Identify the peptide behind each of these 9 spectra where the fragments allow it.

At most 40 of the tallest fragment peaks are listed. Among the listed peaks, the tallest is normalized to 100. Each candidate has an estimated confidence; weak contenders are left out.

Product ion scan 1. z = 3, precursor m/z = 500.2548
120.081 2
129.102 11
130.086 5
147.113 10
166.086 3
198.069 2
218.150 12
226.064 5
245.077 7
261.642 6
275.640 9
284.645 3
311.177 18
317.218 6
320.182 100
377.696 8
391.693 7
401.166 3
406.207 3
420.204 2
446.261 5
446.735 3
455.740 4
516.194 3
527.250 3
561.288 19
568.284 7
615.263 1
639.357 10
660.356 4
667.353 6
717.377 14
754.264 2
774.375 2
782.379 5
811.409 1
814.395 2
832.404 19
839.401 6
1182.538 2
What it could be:
  RKGD(-h2o)EVDGVDEVAK (low)
  RKGDE(-h2o)VDGVDEVAK (very low)
Matched peaks for the first candidate: y1-H2O (129.102), y1-NH3 (130.086), y1 (147.113), y2 (218.150), internal-DE (245.077), b5-H2O 2+ (275.640), b5 2+ (284.645), y3 (317.218), b7 2+ (391.693), internal-EVDG (401.166), b8 2+ (420.204), y4 (446.261), b10 2+ (527.250), y5 (561.288), b5 (568.284), a6 (639.357), y6 (660.356), b6 (667.353), y7 (717.377), b7 (782.379), a8 (811.409), y8-H2O (814.395), y8 (832.404), b8 (839.401), b11 (1182.538)

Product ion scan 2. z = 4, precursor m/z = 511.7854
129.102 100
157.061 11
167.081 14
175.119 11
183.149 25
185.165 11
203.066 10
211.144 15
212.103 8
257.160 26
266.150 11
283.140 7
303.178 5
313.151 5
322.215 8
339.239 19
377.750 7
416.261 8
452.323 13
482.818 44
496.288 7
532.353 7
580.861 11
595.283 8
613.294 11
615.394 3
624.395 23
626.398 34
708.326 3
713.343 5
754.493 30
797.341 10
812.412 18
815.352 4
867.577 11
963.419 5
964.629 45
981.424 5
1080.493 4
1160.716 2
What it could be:
  SDKPNASDPS(-h2o)VPLKIPLQR (very low)
  SDKPNASD(-h2o)PSVPLKIPLQR (very low)
  SDKPNAS(-h2o)DPSVPLKIPLQR (very low)
Matched peaks for the first candidate: internal-PS(-h2o) (167.081), y1 (175.119), internal-PL-CO (183.149), b2 (203.066), internal-PL (211.144), internal-PN (212.103), y4 2+ (257.160), internal-PS(-h2o)V (266.150), internal-PNA (283.140), y2 (303.178), b3-H2O (313.151), y8 3+ (322.215), internal-PLK (339.239), y6 2+ (377.750), y3 (416.261), internal-PLKI (452.323), y8 2+ (482.818), y4-NH3 (496.288), y9 2+ (532.353), b6-H2O (595.283), b6 (613.294), y11 2+ (615.394), y5 (626.398), y6 (754.493), b8-H2O (797.341), b8 (815.352), y7 (867.577), b10-H2O (963.419), y8 (964.629), b10 (981.424), b11 (1080.493)

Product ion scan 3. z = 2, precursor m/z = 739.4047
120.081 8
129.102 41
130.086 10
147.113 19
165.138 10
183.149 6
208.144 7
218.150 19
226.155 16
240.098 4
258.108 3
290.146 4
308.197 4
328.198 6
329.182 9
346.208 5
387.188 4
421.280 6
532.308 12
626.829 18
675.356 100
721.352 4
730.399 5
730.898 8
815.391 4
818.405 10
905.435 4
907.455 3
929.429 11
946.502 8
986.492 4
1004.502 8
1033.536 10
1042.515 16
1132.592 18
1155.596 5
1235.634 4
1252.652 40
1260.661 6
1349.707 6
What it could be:
  KPPLLNN(-nh3)ADSVQAK (low)
  KPPLLN(-nh3)NADSVQAK (very low)
Matched peaks for the first candidate: y1-H2O (129.102), y1-NH3 (130.086), y1 (147.113), b2-H2O (208.144), y2 (218.150), b2 (226.155), internal-PPL (308.197), y3-H2O (328.198), y3-NH3 (329.182), y3 (346.208), internal-PPLL (421.280), y5 (532.308), y12 2+ (626.829), y13 2+ (675.356), parent-H2O 2+ (730.399), y8 (815.391), y9 (929.429), b9 (946.502), b10 (1033.536), y10 (1042.515), b11 (1132.592), y11 (1155.596), y12-NH3 (1235.634), y12 (1252.652), b12 (1260.661), y13 (1349.707)

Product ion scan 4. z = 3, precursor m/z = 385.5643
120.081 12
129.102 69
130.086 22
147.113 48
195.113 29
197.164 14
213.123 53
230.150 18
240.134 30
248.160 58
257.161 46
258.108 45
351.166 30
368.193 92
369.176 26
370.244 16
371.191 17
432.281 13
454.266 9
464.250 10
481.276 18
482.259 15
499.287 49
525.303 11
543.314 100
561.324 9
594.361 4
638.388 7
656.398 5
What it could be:
  KQELLE(-h2o)ALTK (medium)
  KQE(-h2o)LLEALTK (very low)
Matched peaks for the first candidate: b2-H2O 2+ (120.081), y1-H2O (129.102), y1-NH3 (130.086), y1 (147.113), y2-H2O (230.150), b2-NH3 (240.134), y2 (248.160), b2 (257.161), internal-QE (258.108), b3-H2O (368.193), b3-NH3 (369.176), internal-QEL (371.191), y4 (432.281), b8 2+ (454.266), b4-H2O (481.276), b4-NH3 (482.259), b4 (499.287), y5-H2O (525.303), y5 (543.314), b5-H2O (594.361), y6-H2O (638.388), y6 (656.398)

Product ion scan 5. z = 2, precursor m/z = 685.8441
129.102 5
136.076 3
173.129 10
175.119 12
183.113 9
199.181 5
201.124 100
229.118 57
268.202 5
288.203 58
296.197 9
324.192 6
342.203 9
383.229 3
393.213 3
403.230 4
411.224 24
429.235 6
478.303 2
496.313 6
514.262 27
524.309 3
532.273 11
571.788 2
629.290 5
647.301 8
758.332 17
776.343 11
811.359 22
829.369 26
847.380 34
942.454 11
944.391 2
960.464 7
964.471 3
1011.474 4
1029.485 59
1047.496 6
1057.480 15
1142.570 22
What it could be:
  DIIS(-h2o)IAEDEDLR (low)
  DIISIAE(-h2o)DEDLR (very low)
  DIISIAED(-h2o)EDLR (very low)
Matched peaks for the first candidate: y1 (175.119), internal-IS(-h2o) (183.113), a2 (201.124), b2 (229.118), y2 (288.203), internal-IIS(-h2o) (296.197), b3-H2O (324.192), b3 (342.203), a4 (383.229), b4-H2O (393.213), y3 (403.230), b4 (411.224), a5 (496.313), y4-H2O (514.262), b5 (524.309), y4 (532.273), y10 2+ (571.788), y5-H2O (629.290), y5 (647.301), y6-H2O (758.332), y6 (776.343), y7-H2O (829.369), y7 (847.380), y8-H2O (942.454), y8 (960.464), y9-H2O (1011.474), y9 (1029.485), y10 (1142.570)

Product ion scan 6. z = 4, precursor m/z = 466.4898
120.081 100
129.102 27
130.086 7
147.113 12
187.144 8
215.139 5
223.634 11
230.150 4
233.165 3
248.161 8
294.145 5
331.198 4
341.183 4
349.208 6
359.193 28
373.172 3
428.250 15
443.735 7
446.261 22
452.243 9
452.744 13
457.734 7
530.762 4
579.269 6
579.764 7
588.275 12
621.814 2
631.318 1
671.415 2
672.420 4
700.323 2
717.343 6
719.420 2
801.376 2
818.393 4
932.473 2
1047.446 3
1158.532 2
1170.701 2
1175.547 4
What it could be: no confident match

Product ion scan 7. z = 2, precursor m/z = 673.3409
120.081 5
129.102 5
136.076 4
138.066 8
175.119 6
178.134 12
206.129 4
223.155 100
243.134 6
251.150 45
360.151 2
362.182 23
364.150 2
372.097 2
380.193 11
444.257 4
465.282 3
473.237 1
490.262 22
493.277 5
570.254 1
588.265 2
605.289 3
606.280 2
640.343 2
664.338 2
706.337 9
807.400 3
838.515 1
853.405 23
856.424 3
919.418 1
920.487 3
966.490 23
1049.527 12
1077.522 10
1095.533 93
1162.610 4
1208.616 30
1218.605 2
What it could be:
  HIEIFTDLS(fo)SR (low)
  HIEIFTDLSS(fo)R (low)
Matched peaks for the first candidate: imm F (120.081), y1 (175.119), a2 (223.155), internal-IE (243.134), b2 (251.150), y3-NH3 (360.151), b3-H2O (362.182), internal-FTD (364.150), b3 (380.193), a4 (465.282), y4-NH3 (473.237), y4 (490.262), b4 (493.277), y5-NH3 (588.265), y5 (605.289), b5 (640.343), parent-H2O 2+ (664.338), y6 (706.337), y7 (853.405), b7 (856.424), y8 (966.490), y9-H2O (1077.522), y9 (1095.533), y10 (1208.616)

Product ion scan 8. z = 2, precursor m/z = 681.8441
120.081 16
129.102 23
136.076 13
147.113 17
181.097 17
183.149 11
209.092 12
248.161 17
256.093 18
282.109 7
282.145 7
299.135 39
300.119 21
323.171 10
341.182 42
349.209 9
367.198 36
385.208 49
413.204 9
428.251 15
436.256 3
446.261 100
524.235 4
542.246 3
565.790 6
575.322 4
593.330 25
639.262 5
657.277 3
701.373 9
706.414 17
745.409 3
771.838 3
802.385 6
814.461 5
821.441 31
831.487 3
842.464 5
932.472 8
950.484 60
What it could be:
  T(-h2o)DTLEDLFPTTK (very low)
  TDT(-h2o)LEDLFPTTK (very low)
  TD(-h2o)TLEDLFPTTK (very low)
Matched peaks for the first candidate: imm F (120.081), y1-H2O (129.102), y1 (147.113), y2 (248.161), b3-H2O (282.109), b3 (300.119), y3 (349.209), a4 (385.208), b4 (413.204), y4-H2O (428.251), y4 (446.261), b5-H2O (524.235), b5 (542.246), y5-H2O (575.322), y5 (593.330), b6-H2O (639.262), b6 (657.277), y6 (706.414), y7 (821.441), y8-H2O (932.472), y8 (950.484)

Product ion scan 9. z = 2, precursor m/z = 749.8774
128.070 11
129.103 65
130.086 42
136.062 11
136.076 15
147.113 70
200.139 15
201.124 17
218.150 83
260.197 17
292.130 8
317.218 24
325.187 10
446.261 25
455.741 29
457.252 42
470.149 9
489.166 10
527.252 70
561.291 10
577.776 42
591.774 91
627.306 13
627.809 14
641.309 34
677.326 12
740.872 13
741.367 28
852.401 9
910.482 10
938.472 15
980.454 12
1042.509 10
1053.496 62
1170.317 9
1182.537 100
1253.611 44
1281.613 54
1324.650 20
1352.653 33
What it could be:
  RKGDEVD(-h2o)GVDEVAK (very low)
  RKGDE(-h2o)VDGVDEVAK (very low)
Matched peaks for the first candidate: y1-H2O (129.103), y1-NH3 (130.086), y1 (147.113), y2-H2O (200.139), y2-NH3 (201.124), y2 (218.150), y3 (317.218), y4 (446.261), b4 (457.252), b10 2+ (527.252), y5 (561.291), b11 2+ (591.774), b12 2+ (641.309), parent-H2O 2+ (740.872), parent-NH3 2+ (741.367), b9 (938.472), y10 (1042.509), b10 (1053.496), b11 (1182.537), a12 (1253.611), b12 (1281.613), y13-H2O (1324.650), b13 (1352.653)

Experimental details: The sample was sourced from Homo sapiens. The sample: strain: MDA-MB-231; material: cell lysate; extract: RNA pull-down with biotinylated antisense probe, on-bead tryptic digest. Protease used: trypsin. The instrument in this experiment was Orbitrap Exploris 480; ions were fragmented by HCD.